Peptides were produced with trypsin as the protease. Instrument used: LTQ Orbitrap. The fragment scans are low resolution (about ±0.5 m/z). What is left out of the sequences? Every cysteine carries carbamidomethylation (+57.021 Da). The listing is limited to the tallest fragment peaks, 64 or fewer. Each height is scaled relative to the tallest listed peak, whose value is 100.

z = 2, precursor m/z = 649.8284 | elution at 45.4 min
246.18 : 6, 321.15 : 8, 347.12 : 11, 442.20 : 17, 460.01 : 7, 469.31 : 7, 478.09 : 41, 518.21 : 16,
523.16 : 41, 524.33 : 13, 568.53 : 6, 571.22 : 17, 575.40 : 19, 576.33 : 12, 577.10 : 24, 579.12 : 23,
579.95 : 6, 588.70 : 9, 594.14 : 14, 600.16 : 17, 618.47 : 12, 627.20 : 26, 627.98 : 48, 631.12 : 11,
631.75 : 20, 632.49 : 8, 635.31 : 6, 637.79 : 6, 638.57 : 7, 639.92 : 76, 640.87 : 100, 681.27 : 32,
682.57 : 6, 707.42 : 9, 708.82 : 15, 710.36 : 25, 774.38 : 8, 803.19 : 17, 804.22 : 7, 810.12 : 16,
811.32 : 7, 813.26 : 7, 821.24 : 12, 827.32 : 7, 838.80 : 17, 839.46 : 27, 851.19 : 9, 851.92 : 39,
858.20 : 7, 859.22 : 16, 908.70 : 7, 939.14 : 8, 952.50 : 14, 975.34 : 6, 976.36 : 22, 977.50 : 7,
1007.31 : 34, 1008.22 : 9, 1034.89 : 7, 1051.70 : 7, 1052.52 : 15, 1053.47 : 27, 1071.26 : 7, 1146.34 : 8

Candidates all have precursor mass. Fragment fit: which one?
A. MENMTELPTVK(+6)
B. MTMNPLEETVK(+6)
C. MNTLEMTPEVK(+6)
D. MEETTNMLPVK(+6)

The peptide is MNTLEMTPEVK(+6) (C). The matched b and y ions number 2 for A, 4 for B, 11 for C and 2 for D.

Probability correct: 99%
Peaks accounted for:
246.18,b2
347.12,b3
442.20,b4-H2O
460.01,b4
478.09,y4
571.22,b5-H2O
579.12,y5
579.95,y5 isotope
640.87,p-H2O++
710.36,y6
803.19,b7-H2O
821.24,b7
839.46,y7
952.50,y8
1053.47,y9
1146.34,b10